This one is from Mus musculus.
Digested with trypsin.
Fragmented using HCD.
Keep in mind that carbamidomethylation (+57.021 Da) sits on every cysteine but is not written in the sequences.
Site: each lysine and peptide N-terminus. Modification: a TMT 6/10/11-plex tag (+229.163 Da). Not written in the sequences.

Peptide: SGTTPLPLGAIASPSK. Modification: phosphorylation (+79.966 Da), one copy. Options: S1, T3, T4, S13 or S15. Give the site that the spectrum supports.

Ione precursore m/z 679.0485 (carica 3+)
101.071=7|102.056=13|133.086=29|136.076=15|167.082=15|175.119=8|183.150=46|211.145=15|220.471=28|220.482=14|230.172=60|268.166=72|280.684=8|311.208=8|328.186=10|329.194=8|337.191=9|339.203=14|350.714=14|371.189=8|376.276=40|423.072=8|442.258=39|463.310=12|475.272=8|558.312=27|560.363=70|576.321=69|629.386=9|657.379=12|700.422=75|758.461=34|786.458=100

Site: S13. Peptide: SGTTPLPLGAIAS[Phospho]PSK. Supporting ion data: y3^2+ at 280.684, y2 at 463.310 and y3 at 560.363. Fit: S13, not S15. The signal assigned to b4 at 576.321 and b6 at 786.458 is compatible with S13 and not with T4. b3 at 475.272, b4 at 576.321 and b6 at 786.458 can be matched with the modification on S13, but not with it on T3.

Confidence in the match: 0.99
Explained peaks: 376.28 is y1; 463.31 is y2; 560.36 is y3; 280.68 is y3^2+; 475.27 is b3; 576.32 is b4; 786.46 is b6; 629.39 is y4-98; 700.42 is y5-98; 350.71 is y5-98^2+; 558.31 is b4-18; 758.46 is a6; 183.15 is PL-28 internal; 211.15 is PL internal; 268.17 is PLG internal; 339.20 is PLGA internal; 230.17 is whole tag